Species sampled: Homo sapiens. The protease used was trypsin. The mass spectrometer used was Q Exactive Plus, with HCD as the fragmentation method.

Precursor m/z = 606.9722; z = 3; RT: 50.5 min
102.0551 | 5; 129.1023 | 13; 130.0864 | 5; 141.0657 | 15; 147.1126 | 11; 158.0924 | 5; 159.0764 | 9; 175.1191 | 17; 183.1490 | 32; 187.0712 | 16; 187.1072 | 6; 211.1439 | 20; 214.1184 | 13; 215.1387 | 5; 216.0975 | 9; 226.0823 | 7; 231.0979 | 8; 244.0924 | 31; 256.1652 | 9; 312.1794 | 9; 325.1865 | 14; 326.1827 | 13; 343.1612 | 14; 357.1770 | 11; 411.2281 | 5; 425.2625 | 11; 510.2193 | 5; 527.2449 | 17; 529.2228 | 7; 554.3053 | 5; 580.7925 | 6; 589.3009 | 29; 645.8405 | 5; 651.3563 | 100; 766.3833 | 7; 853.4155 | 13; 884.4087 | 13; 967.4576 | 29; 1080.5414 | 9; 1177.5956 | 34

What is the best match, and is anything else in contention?
ADVNEIPLNSDPEIHR
Probability: 0.99

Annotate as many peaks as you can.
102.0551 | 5 [imm. E]; 129.1023 | 13 [?]; 130.0864 | 5 [?]; 141.0657 | 15 [?]; 147.1126 | 11 [?]; 158.0924 | 5 [y(1)-NH3]; 159.0764 | 9 [a(2)]; 175.1191 | 17 [y(1)]; 183.1490 | 32 [int. IP-CO]; 187.0712 | 16 [b(2)]; 187.1072 | 6 [?]; 211.1439 | 20 [int. IP]; 214.1184 | 13 [int. VN]; 215.1387 | 5 [?]; 216.0975 | 9 [int. NE-CO]; 226.0823 | 7 [int. NE-H2O]; 231.0979 | 8 [?]; 244.0924 | 31 [int. NE]; 256.1652 | 9 [?]; 312.1794 | 9 [y(2)]; 325.1865 | 14 [int. PLN]; 326.1827 | 13 [y(5)²⁺]; 343.1612 | 14 [int. VNE]; 357.1770 | 11 [int. NEI]; 411.2281 | 5 [?]; 425.2625 | 11 [y(3)]; 510.2193 | 5 [?]; 527.2449 | 17 [int. PLNSD]; 529.2228 | 7 [b(5)]; 554.3053 | 5 [y(4)]; 580.7925 | 6 [y(10)-NH3²⁺]; 589.3009 | 29 [y(10)²⁺]; 645.8405 | 5 [y(11)²⁺]; 651.3563 | 100 [y(5)]; 766.3833 | 7 [y(6)]; 853.4155 | 13 [y(7)]; 884.4087 | 13 [?]; 967.4576 | 29 [y(8)]; 1080.5414 | 9 [y(9)]; 1177.5956 | 34 [y(10)]

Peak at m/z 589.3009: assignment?
The peak at m/z 589.3009 is the ion y(10)²⁺, which here means the last 10 residues (PLNSDPEIHR), charge 2+.

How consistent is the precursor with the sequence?
A theoretical m/z of 606.9709 puts the error at +2.2 ppm.